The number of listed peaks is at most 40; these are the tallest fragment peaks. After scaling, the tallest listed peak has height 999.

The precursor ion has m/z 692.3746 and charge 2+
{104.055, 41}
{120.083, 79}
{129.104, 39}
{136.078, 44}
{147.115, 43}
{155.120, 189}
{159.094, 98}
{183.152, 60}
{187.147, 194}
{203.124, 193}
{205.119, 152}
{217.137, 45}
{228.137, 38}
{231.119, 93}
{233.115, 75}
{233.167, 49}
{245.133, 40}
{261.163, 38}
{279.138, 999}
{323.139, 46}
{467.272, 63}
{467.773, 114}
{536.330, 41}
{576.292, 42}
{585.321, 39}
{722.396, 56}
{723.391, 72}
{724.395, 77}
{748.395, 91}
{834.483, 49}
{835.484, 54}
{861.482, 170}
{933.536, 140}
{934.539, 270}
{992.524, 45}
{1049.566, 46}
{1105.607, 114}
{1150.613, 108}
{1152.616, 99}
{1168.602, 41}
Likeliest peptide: KDIVEYIPFPY
Confidence: more likely than not, 75%
Next best: none of these - less likely, 25%
Fragment matches: 279.138 y(2), 748.395 b(6), 861.482 b(7), 1105.607 b(9), 120.083 imm F, 136.078 imm Y

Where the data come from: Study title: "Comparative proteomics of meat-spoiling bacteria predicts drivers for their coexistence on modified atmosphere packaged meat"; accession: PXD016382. Digest: trypsin. Spectra from Q Exactive HF-X, fragmentation method HCD.